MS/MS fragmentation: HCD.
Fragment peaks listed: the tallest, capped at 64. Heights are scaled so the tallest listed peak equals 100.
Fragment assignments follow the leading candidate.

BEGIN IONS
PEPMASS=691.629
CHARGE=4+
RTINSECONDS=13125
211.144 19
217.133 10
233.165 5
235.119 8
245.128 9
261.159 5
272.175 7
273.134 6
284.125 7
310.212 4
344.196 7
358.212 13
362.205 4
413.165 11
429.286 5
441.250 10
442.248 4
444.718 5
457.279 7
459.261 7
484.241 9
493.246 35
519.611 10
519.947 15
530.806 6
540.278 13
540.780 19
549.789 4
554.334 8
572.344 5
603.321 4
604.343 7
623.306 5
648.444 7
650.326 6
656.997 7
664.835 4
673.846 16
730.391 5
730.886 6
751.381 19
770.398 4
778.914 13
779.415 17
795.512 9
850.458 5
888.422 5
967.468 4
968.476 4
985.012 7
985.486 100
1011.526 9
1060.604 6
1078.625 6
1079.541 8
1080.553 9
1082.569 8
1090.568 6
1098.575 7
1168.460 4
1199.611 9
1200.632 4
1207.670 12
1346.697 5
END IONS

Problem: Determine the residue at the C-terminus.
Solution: Arginine, symbol R.

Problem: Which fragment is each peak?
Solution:
  650.326 y(5)
  751.381 y(6) +T
  888.422 y(7) +H
  444.718 y(7)^2+
  985.486 y(8) +P
  493.246 y(8)^2+
  1098.575 y(9) +I
  549.789 y(9)^2+
  1199.611 y(10) +T
  1346.697 y(11) +F
  673.846 y(11)^2+
  730.391 y(12)^2+ +L
  778.914 y(13)^2+ +P
  519.611 y(13)^3+
  656.997 y(17)^3+
  245.128 b(2) +FP
  358.212 b(3) +L
  457.279 b(4) +V
  795.512 b(7) +KPL
  1078.625 b(10) +PGE
  1207.670 b(11) +E
  604.343 b(11)^2+
  967.468 y(8)-18
  484.241 y(8)-18^2+
  1080.553 y(9)-18
  540.780 y(9)-18^2+
  664.835 y(11)-18^2+
  770.398 y(13)-17^2+
  1060.604 b(10)-18
  530.806 b(10)-18^2+
  217.133 a(2)
  429.286 a(4)
  211.144 int. PL
  233.165 int. LF-28
  235.119 int. PH
  261.159 int. LF
  284.125 int. PGE
  310.212 int. PLV
  344.196 int. LFT-18
  362.205 int. LFT
  413.165 int. PGEE
  459.261 int. PLFT
  572.344 int. PLFTI
  623.306 int. PLPGEE
  648.444 int. PLVKPL
  519.947 y(13)^3+ 13C
  730.886 y(12)^2+ 13C
  779.415 y(13)^2+ 13C
  968.476 y(8)-18 13C

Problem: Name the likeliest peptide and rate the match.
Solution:
1. FPLVKPLPGEEPLFTIPHTQEAFR (confidence 99%)

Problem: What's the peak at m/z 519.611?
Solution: The ion y(13)^3+ accounts for m/z 519.611: the last 13 residues (PLFTIPHTQEAFR), charge 3+.

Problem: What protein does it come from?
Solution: Tyrosine-protein kinase BAZ1B (BAZ1B, Q9UIG0), residues 10 to 33.